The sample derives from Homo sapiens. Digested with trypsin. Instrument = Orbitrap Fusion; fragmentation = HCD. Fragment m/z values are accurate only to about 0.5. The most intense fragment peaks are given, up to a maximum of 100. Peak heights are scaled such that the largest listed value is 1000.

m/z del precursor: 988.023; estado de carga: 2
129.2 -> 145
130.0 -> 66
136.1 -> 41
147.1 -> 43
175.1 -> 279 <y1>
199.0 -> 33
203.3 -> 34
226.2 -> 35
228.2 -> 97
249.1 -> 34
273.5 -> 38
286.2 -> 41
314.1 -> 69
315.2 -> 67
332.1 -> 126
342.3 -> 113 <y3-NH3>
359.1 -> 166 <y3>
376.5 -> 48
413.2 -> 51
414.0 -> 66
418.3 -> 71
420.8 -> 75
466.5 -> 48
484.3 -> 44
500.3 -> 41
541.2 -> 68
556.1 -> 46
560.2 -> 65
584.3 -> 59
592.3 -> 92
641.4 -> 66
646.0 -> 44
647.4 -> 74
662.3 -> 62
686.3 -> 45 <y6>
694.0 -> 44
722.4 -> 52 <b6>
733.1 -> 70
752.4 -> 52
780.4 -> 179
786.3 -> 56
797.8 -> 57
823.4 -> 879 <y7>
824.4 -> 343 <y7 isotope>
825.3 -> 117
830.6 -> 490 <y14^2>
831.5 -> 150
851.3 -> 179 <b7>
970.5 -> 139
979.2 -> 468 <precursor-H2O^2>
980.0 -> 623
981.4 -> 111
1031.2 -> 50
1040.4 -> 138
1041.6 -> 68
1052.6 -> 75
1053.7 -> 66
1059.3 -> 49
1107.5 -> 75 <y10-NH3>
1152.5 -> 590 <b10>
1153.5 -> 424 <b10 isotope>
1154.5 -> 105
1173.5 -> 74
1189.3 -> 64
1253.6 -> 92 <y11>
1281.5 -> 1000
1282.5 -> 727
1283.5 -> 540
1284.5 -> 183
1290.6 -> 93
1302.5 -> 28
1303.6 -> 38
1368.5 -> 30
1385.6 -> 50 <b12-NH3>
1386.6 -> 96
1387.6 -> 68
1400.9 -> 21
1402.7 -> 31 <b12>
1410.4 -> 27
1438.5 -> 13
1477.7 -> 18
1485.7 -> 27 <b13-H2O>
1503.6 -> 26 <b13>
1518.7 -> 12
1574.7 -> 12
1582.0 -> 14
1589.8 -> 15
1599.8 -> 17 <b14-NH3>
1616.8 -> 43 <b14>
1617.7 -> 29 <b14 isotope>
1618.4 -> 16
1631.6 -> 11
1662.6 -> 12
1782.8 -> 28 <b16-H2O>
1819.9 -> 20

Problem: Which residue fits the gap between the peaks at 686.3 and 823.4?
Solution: Gap of 137.1 observed, consistent with residue mass 137.1 for histidine (H).

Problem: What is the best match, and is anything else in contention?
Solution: ISDLHRESVDHLTIPSR (confident)

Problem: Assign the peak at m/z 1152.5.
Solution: Ion: b10. m/z: 1152.5. Corresponds to the first 10 residues (ISDLHRESVD), charge 1+.

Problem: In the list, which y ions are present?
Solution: y1, y3, y6, y7, y11 and y14.

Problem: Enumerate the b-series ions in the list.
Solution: b6, b7, b10, b12, b13 and b14.

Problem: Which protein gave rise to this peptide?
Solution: Isoleucine--tRNA ligase, cytoplasmic (IARS1, P41252), residues 495 to 511.